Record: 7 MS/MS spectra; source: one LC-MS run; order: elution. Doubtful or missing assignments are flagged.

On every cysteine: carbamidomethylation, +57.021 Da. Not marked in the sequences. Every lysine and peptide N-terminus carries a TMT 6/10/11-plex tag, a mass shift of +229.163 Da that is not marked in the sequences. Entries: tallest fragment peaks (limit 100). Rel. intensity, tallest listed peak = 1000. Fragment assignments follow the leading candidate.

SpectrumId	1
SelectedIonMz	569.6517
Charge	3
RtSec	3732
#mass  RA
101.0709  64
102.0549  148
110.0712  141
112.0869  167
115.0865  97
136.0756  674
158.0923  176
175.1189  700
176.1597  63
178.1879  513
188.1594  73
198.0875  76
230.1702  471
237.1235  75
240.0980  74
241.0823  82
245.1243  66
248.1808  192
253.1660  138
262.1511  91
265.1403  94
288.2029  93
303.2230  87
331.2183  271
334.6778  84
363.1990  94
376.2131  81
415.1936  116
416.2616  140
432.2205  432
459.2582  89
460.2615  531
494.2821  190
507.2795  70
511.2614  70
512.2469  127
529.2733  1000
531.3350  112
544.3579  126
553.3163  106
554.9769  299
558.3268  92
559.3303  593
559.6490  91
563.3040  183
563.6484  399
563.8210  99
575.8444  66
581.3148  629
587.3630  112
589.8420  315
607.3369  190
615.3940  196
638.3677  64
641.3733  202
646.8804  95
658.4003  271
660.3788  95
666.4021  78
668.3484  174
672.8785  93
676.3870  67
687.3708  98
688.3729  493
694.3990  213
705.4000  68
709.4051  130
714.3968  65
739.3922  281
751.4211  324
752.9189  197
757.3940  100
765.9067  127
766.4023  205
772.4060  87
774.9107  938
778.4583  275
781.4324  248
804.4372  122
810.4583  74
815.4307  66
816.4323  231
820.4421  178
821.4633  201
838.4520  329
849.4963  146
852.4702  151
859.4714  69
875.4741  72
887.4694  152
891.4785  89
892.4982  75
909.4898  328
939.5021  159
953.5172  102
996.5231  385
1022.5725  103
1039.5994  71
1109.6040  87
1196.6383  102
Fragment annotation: 175.1189 y1, 262.1511 y2, 363.1990 y3, 432.2205 y4, 529.2733 y5, 265.1403 y5^2+, 507.2795 y10^2+, 563.8210 y11^2+, 607.3369 y12^2+, 331.2183 b1, 494.2821 b2, 581.3148 b3, 694.3990 b4, 751.4211 b5, 838.4520 b6, 909.4898 b7, 1022.5725 b8, 589.8420 b9^2+, 638.3677 b10^2+, 672.8785 b11^2+, 158.0923 y1-NH3, 245.1243 y2-NH3, 415.1936 y4-NH3, 511.2614 y5-H2O, 512.2469 y5-NH3, 668.3484 y6-NH3, 334.6778 y6-NH3^2+, 781.4324 y7-NH3, 852.4702 y8-NH3, 939.5021 y9-NH3, 996.5231 y10-NH3, 1109.6040 y11-NH3, 1196.6383 y12-NH3, 563.3040 b3-H2O, 676.3870 b4-H2O, 820.4421 b6-H2O, 891.4785 b7-H2O, 714.3968 b12-H2O^2+, 303.2230 a1, 553.3163 a3, 666.4021 a4, 810.4583 a6, 563.6484 prec-H2O^3+, 112.0869 immonium R-NH3, 136.0756 immonium Y, 230.1702 whole tag
Leading candidate: TYSLGSALRPS(-h2o)TSR - 0.90
Explained intensity: 52%
Bonds covered: 13 of 13
Organism: Homo sapiens

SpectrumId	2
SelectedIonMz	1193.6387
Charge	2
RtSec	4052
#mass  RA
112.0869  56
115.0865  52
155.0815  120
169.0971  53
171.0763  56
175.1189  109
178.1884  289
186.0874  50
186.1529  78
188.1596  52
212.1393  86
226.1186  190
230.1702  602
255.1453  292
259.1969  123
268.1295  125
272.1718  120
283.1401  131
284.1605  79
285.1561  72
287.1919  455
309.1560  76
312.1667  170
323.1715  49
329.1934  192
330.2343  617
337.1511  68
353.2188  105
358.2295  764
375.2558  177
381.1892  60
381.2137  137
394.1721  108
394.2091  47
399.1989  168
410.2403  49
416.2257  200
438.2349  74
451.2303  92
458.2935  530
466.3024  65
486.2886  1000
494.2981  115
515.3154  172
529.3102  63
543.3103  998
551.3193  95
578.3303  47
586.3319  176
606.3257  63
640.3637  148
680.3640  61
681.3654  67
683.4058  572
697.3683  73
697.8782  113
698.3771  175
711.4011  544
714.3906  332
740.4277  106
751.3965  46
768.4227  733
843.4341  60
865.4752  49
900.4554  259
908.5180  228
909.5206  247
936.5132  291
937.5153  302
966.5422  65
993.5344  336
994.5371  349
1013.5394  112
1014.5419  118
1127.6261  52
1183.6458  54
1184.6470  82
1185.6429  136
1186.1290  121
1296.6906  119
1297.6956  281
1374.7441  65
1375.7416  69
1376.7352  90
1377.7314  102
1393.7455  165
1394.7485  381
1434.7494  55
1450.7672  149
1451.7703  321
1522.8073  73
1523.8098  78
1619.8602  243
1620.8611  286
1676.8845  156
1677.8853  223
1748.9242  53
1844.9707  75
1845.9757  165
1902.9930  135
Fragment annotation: 175.1189 y1, 272.1718 y2, 329.1934 y3, 416.2257 y4, 529.3102 y5, 586.3319 y6, 714.3906 y7, 843.4341 y8, 900.4554 y9, 1013.5394 y10, 1183.6458 y12, 1296.6906 y13, 1393.7455 y14, 1450.7672 y15, 287.1919 b1, 358.2295 b2, 486.2886 b3, 543.3103 b4, 640.3637 b5, 711.4011 b6, 768.4227 b7, 865.4752 b8, 936.5132 b9, 993.5344 b10, 255.1453 y2-NH3, 312.1667 y3-NH3, 399.1989 y4-NH3, 1375.7416 y14-H2O, 751.3965 b7-NH3, 259.1969 a1, 330.2343 a2, 458.2935 a3, 515.3154 a4, 683.4058 a6, 740.4277 a7, 908.5180 a9, 155.0815 internal-GP, 169.0971 internal-PA, 171.0763 internal-P(ox)G, 186.0874 internal-QG, 226.1186 internal-GPA, 268.1295 internal-GPP(ox), 283.1401 internal-QGP, 284.1605 internal-P(ox)GL, 323.1715 internal-PAGP, 381.2137 internal-PP(ox)GL, 394.2091 internal-PAGPA, 451.2303 internal-PAGPAG, 494.2981 internal-PP(ox)GLI, 551.3193 internal-PP(ox)GLIG, 112.0869 immonium R-NH3, 230.1702 whole tag, 909.5206 a9 13C, 937.5153 b9 13C, 994.5371 b10 13C, 1014.5419 y10 13C, 1376.7352 y14-H2O 13C, 1377.7314 y14-H2O 13C2
Leading candidate: GAQGPAGPAGPP(ox)GLIGEQGISGPR - 0.75

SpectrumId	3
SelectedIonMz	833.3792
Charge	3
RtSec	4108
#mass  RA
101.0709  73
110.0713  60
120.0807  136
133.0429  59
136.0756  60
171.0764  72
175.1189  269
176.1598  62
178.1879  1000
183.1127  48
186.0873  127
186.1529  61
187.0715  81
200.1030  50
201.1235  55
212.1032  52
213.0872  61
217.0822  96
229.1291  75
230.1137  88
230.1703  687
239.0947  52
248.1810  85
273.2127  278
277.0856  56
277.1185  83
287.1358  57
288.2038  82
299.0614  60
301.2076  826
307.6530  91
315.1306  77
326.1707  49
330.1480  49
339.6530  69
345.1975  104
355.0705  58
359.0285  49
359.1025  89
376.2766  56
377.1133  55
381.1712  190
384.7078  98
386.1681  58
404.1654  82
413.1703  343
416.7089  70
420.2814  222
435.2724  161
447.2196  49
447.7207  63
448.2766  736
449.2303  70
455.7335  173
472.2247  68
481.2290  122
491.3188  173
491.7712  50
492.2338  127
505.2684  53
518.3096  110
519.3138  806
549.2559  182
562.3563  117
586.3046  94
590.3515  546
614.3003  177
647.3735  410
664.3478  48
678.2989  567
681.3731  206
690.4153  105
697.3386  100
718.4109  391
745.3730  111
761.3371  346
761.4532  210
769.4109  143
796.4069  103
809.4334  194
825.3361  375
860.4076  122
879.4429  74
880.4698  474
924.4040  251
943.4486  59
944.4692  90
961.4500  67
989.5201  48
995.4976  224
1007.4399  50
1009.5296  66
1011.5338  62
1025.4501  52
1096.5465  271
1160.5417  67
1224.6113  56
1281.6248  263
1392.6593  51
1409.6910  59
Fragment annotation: 175.1189 y1, 288.2038 y2, 435.2724 y3, 745.3730 y5, 944.4692 y7, 1160.5417 y9, 345.1975 b1, 825.3361 b5, 924.4040 b6, 1025.4501 b7, 518.3096 y4-CH4SO, 681.3731 y5-CH4SO, 809.4334 y6-CH4SO, 880.4698 y7-CH4SO, 995.4976 y8-CH4SO, 1096.5465 y9-CH4SO, 1224.6113 y10-CH4SO, 1281.6248 y11-CH4SO, 1409.6910 y12-CH4SO, 1007.4399 b7-H2O, 101.0709 immonium Q, 120.0807 immonium F, 136.0756 immonium Y, 230.1703 whole tag
Leading candidate: DM(diox)GEMVTQGQTDAQYM(ox)FLR - 0.25 or DMGEM(diox)VTQGQTDAQYM(ox)FLR - 0.15
The doubt is over which residue is modified.

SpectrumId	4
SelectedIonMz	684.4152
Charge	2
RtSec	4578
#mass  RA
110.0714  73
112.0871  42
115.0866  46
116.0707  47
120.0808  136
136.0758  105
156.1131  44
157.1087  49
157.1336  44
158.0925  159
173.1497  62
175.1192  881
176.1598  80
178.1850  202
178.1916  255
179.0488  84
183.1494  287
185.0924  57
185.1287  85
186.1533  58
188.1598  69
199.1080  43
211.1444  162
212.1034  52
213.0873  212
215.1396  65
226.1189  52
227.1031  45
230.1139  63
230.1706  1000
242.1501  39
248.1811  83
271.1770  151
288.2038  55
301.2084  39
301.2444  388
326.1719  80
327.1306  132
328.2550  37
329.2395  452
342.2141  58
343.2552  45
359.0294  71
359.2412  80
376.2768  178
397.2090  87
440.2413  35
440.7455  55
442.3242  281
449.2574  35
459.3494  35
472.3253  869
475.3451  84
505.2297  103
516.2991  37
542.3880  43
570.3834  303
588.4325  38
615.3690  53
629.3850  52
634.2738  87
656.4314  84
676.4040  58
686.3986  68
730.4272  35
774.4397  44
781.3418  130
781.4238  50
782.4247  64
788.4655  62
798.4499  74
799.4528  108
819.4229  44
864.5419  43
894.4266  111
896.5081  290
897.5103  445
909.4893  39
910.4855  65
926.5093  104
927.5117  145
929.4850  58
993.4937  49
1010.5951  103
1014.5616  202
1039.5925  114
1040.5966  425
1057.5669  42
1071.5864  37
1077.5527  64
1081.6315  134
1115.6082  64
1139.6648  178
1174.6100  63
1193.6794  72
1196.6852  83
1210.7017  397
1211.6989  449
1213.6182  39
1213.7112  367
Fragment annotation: 175.1192 y1, 288.2038 y2, 359.2412 y3, 472.3253 y4, 798.4499 y7, 926.5093 y8, 1039.5925 y9, 329.2395 b1, 442.3242 b2, 570.3834 b3, 896.5081 b6, 157.1087 y1-H2O, 158.0925 y1-NH3, 271.1770 y2-NH3, 342.2141 y3-NH3, 781.4238 y7-NH3, 909.4893 y8-NH3, 301.2444 a1, 542.3880 a3, 326.1719 internal-PDL, 327.1306 internal-NPD, 397.2090 internal-PDLA, 112.0871 immonium R-NH3, 230.1706 whole tag
Leading candidate: VLQNPDLALR - 0.99
Explained intensity: 42%
Bonds covered: 7 of 9
Organism: Homo sapiens
Termini: one end was not made by the enzyme

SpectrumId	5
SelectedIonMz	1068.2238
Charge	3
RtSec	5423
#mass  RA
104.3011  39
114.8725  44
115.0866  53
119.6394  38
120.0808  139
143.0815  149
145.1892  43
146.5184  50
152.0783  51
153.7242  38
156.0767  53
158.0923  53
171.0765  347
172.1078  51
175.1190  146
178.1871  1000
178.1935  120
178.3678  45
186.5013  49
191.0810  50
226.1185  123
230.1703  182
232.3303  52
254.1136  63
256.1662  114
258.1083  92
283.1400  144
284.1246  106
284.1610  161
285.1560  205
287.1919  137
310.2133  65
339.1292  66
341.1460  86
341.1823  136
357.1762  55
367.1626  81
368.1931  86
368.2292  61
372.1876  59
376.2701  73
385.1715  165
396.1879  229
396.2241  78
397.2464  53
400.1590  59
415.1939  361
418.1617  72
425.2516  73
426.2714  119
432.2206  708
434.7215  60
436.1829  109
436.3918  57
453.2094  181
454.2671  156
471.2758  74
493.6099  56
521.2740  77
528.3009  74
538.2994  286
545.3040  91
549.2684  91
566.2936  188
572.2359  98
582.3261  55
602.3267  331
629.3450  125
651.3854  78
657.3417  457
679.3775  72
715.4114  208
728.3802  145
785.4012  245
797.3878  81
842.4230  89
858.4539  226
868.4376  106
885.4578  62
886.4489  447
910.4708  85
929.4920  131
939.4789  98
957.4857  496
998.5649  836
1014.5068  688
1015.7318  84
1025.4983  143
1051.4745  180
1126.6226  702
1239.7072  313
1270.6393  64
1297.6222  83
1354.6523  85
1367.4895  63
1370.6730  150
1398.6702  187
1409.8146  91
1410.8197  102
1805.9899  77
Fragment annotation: 175.1190 y1, 432.2206 y4, 545.3040 y5, 602.3267 y6, 715.4114 y7, 998.5649 y10, 1126.6226 y12, 1239.7072 y13, 1409.8146 y15, 287.1919 b1, 471.2758 b3, 528.3009 b4, 657.3417 b5, 728.3802 b6, 785.4012 b7, 886.4489 b8, 957.4857 b9, 1014.5068 b10, 1297.6222 b13, 1398.6702 b14, 158.0923 y1-NH3, 415.1939 y4-NH3, 868.4376 b8-H2O, 939.4789 b9-H2O, 629.3450 a5, 858.4539 a8, 929.4920 a9, 1370.6730 a14, 143.0815 internal-GP(ox)-CO, 171.0765 internal-GP(ox), 226.1185 internal-PQ, 258.1083 internal-GEA, 283.1400 internal-GPQ, 284.1246 internal-GP(ox)P(ox), 284.1610 internal-P(ox)GI, 341.1460 internal-GP(ox)P(ox)G, 341.1823 internal-GLP(ox)G, 385.1715 internal-P(ox)P(ox)GT, 396.1879 internal-P(ox)GPQ, 396.2241 internal-PQGL, 397.2464 internal-P(ox)GIL, 453.2094 internal-P(ox)GPQG, 454.2671 internal-P(ox)GILG, 566.2936 internal-P(ox)GPQGL, 230.1703 whole tag, 1410.8197 y15 13C
Leading candidate: GPSGEAGTAGP(ox)P(ox)GTP(ox)GPQGLLGAP(ox)GILGLP(ox)GSR - 0.70

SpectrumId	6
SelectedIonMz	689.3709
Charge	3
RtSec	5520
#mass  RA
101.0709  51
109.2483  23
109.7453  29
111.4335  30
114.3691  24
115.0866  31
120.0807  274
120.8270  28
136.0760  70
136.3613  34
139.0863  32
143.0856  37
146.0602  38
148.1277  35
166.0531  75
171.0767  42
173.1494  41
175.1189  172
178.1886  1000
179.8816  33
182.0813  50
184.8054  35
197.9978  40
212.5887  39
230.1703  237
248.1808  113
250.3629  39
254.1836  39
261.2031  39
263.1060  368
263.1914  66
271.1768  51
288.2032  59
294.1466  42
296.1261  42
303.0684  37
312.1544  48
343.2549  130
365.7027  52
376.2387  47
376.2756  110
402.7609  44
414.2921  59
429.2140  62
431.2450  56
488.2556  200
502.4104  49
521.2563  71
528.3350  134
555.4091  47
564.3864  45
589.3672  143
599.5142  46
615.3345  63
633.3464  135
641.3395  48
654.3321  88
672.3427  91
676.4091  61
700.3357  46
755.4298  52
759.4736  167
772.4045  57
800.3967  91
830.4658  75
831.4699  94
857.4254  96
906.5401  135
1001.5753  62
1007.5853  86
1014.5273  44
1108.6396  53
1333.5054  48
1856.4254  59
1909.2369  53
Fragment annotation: 175.1189 y1, 288.2032 y2, 589.3672 y5, 759.4736 y7, 906.5401 y8, 1007.5853 y9, 1108.6396 y10, 488.2556 b2, 672.3427 b4, 800.3967 b5, 857.4254 b6, 271.1768 y2-NH3, 654.3321 b4-H2O, 772.4045 a5, 101.0709 immonium Q, 120.0807 immonium F, 230.1703 whole tag
Leading candidate: Q(deam)EPSQGTTTFAVTSILR - 0.98
Explained intensity: 32%
Bonds covered: 11 of 16
Organism: Homo sapiens

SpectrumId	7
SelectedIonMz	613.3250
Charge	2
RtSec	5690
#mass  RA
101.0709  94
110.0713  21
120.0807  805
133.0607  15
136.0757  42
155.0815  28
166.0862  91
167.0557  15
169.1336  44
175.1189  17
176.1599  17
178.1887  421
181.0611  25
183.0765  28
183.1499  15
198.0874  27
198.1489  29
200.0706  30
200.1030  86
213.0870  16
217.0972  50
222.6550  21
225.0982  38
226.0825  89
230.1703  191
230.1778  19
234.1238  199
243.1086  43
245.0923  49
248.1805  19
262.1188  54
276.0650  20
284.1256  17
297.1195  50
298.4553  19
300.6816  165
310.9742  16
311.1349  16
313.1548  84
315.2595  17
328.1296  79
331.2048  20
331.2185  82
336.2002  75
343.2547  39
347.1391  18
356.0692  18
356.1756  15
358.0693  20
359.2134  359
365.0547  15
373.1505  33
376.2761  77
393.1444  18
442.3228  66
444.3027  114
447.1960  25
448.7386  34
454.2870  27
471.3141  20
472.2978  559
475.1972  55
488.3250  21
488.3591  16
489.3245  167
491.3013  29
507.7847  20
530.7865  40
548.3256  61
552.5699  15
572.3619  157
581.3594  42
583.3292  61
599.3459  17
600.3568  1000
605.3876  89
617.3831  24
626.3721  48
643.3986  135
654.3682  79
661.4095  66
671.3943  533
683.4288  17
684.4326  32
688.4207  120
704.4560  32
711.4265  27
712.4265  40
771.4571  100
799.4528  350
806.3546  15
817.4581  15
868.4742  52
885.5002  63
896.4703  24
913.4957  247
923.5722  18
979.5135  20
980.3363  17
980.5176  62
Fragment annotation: 166.0862 y1, 313.1548 y2, 359.2134 b1, 472.2978 b2, 600.3568 b3, 671.3943 b4, 799.4528 b5, 913.4957 b6, 454.2870 b2-H2O, 583.3292 b3-NH3, 654.3682 b4-NH3, 896.4703 b6-NH3, 331.2185 a1, 444.3027 a2, 572.3619 a3, 643.3986 a4, 771.4571 a5, 885.5002 a6, 200.1030 internal-QA, 234.1238 internal-NF-CO, 243.1086 internal-QN, 262.1188 internal-NF, 101.0709 immonium Q, 120.0807 immonium F, 230.1703 whole tag
Leading candidate: EIQAQNFF - 0.99
Explained intensity: 64%
Bonds covered: 7 of 7
Organism: Homo sapiens
Termini: one end was not made by the enzyme

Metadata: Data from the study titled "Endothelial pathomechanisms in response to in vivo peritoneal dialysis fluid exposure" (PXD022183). This one is from Homo sapiens. The proteins underwent trypsin digestion. Spectra were acquired by HCD fragmentation; the instrument was Q Exactive.